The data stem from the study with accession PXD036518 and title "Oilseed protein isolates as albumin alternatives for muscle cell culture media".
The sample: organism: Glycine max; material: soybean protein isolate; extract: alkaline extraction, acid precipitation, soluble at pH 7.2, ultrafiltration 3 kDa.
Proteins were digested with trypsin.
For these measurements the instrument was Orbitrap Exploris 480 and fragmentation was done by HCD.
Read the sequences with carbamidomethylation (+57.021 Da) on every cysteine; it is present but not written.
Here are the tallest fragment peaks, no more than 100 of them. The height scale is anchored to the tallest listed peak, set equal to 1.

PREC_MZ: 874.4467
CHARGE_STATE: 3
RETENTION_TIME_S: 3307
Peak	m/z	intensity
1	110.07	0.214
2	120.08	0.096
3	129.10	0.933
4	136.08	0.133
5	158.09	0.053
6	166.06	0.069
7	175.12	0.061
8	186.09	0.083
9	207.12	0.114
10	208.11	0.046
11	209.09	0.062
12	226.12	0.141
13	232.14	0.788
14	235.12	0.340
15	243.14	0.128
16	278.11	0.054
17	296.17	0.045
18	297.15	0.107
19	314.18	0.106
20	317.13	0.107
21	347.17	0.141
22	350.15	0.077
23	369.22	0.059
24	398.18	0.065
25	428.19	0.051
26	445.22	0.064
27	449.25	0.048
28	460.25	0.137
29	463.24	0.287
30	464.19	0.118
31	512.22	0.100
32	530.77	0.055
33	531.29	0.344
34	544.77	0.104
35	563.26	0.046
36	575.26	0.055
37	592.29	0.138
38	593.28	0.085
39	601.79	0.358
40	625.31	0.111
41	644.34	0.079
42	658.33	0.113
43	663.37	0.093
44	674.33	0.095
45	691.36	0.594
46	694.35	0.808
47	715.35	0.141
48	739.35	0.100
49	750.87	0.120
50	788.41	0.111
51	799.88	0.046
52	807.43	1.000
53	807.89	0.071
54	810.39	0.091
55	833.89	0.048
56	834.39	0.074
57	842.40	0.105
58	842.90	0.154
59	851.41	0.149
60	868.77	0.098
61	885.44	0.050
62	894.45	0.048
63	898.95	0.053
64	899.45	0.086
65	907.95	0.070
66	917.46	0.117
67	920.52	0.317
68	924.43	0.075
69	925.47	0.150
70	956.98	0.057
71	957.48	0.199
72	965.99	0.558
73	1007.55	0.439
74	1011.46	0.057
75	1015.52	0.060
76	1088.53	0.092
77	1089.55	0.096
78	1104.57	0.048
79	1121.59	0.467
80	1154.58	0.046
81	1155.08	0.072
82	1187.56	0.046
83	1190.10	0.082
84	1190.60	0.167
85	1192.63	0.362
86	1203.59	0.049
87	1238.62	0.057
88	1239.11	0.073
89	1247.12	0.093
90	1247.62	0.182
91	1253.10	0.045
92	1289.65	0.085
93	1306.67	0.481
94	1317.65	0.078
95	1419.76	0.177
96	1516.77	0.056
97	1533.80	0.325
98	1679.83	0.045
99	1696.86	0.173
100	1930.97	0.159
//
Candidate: KNAMFVPHYNLNANSIIYALN[+0.9840]GR
Certainty: 99%
Next best: -
Molecular formula: C118H181N33O33S
Error: -1.4 ppm
Explained intensity: 86%
Bonds covered: 22 of 22
Neutral mass: 2620.318 Da
Residues whose order the peaks leave open: none
Peak annotations:
110.07,immonium H
120.08,immonium F
136.08,immonium Y
158.09,y1-NH3
175.12,y1
186.09,int NA
207.12,int PH-CO
226.12,b2-NH3
232.14,y2
235.12,int PH
243.14,b2
278.11,int YN
296.17,b3-H2O
297.15,b3-NH3
314.18,b3
317.13,int NAM
347.17,y3
350.15,int AMF
398.18,int PHY
428.19,b4-NH3
445.22,b4
460.25,y4
463.24,b8++
464.19,int NAMF
512.22,int PHYN
531.29,y5
544.77,b9++
575.26,b5-NH3
592.29,b5
593.28,b10-NH3++
601.79,b10++
625.31,int PHYNL
658.33,b11++
663.37,a6
674.33,b6-NH3
691.36,b6
694.35,y6
715.35,b12++
739.35,int PHYNLN
750.87,b13++
788.41,b7
807.43,y7
807.89,b14++
842.40,b15-H2O++
842.90,b15-NH3++
851.41,b15++
868.77,prec-NH3+++
898.95,b16-H2O++
899.45,b16-NH3++
907.95,b16++
917.46,y16++
920.52,y8
925.47,b8
956.98,y17-H2O++
957.48,y17-NH3++
965.99,y17++
1007.55,y9
1015.52,y18++
1088.53,b9
1104.57,y10-NH3
1121.59,y10
1154.58,y20++
1155.08,y20++ isotope
1190.10,y21++
1190.60,y21++ isotope
1192.63,y11
1247.12,y22++
1247.62,y22++ isotope
1289.65,y12-NH3
1306.67,y12
1419.76,y13
1516.77,y14-NH3
1533.80,y14
1679.83,y15-NH3
1696.86,y15
1930.97,y17